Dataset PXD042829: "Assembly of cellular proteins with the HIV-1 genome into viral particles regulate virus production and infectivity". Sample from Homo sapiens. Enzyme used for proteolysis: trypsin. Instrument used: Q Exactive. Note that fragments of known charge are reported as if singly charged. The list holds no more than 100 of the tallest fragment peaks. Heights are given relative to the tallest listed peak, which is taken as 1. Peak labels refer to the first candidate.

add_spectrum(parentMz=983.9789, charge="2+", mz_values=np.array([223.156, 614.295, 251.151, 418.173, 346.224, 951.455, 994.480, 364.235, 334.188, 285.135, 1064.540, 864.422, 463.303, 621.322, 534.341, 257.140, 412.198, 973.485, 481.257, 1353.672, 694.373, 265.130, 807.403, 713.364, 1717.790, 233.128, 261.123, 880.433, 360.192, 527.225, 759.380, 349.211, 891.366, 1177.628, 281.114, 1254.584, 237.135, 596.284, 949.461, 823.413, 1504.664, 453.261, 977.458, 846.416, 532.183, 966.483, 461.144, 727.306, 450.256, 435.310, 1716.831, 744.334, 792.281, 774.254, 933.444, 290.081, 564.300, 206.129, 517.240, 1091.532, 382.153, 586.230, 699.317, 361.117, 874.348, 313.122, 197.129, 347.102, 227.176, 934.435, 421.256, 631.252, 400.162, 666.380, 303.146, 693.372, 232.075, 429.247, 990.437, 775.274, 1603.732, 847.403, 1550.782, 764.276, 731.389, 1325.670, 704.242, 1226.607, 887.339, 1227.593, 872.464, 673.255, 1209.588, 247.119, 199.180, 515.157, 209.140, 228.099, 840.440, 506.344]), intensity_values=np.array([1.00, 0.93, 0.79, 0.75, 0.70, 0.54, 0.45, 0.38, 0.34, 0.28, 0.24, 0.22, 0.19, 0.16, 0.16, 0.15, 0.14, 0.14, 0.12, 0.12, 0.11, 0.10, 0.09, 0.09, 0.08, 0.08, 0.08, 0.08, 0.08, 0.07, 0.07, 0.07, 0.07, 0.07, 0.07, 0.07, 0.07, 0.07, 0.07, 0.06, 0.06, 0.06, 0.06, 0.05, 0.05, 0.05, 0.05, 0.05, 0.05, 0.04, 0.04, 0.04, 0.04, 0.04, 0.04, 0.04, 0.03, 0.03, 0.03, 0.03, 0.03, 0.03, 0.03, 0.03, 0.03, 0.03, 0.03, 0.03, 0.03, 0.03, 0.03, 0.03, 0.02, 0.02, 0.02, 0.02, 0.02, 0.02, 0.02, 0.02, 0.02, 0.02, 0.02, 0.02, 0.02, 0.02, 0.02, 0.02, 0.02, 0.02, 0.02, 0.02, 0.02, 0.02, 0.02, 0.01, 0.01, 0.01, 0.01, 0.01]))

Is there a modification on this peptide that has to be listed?
Yes, it bears carbamidomethylation on C6.

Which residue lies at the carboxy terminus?
The residue is aspartate (D).

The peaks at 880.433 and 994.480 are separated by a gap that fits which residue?
The gap is 114.047, which matches asparagine (N), residue mass 114.043.

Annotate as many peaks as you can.
281.11  y2+ +FD
418.17  y3+ +H
517.24  y4+ +V
614.30  y5+ +P
713.36  y6+ +V
973.49  y8+ +PY
1504.66  y13+
1603.73  y14+ +V
251.15  b2+ +HI
364.24  b3+ +I
463.30  b4+ +V
534.34  b5+ +A
694.37  b6+ +C(cam)
823.41  b7+ +E
880.43  b8+ +G
994.48  b9+ +N
1091.53  b10+ +P
1254.58  b11+ +Y
1353.67  b12+ +V
400.16  y3-H2O+
596.28  y5-H2O+
346.22  b3-H2O+
977.46  b9-NH3+
223.16  a2+
435.31  a4+
506.34  a5+
666.38  a6+
966.48  a9+
1226.61  a11+
1325.67  a12+
197.13  VP internal
199.18  II-CO internal
209.14  VH-CO internal
227.18  II internal
232.08  AC(cam) internal
233.13  PY-CO internal
237.14  VH internal
257.14  HF-CO internal
261.12  PY internal
285.14  HF internal
290.08  C(cam)E internal
334.19  PVH internal
347.10  C(cam)EG internal
360.19  PYV internal
361.12  AC(cam)E internal
461.14  C(cam)EGN internal
481.26  PVHF internal
693.37  PYVPVH internal

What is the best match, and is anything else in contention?
HIIVAC(cam)EGNPYVPVHFD
Estimated confidence: 99%
Runners-up: n/a

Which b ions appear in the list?
b2, b3, b4, b5, b6, b7, b8, b9, b10, b11 and b12.